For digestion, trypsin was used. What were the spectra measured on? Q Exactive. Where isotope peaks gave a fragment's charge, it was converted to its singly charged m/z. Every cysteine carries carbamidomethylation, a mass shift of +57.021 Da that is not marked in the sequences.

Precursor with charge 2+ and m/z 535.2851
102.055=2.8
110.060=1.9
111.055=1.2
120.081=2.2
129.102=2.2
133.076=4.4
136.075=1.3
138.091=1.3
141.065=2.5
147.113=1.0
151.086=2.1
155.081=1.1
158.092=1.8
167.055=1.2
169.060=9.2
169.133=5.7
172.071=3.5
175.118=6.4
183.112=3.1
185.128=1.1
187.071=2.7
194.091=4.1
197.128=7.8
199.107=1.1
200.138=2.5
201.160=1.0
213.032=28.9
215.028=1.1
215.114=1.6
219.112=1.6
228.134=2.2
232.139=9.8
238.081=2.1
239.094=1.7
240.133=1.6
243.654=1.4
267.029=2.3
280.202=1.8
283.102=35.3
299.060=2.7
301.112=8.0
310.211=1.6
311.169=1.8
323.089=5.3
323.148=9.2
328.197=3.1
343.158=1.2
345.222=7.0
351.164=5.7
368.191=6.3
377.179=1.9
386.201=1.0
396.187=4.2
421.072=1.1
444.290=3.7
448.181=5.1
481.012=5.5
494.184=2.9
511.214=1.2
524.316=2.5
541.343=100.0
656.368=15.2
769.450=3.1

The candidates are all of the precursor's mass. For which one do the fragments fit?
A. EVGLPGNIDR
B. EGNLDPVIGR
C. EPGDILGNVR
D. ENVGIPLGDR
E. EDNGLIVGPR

Result: B, EGNLDPVIGR.

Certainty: almost certain, 99%
Interpreted peaks: [(102.06, "a1"), (158.09, "y1-NH3"), (169.06, "b2-H2O"), (169.13, "PV-CO internal"), (172.07, "GN internal"), (175.12, "y1"), (187.07, "b2"), (197.13, "PV internal"), (200.14, "NL-CO internal"), (215.11, "y2-NH3"), (228.13, "NL internal"), (232.14, "y2"), (283.10, "b3-H2O"), (301.11, "b3"), (310.21, "PVI internal"), (328.20, "y3-NH3"), (343.16, "NLD internal"), (345.22, "y3"), (396.19, "b4-H2O"), (444.29, "y4"), (511.21, "b5-H2O"), (524.32, "y5-NH3"), (541.34, "y5"), (656.37, "y6"), (769.45, "y7")]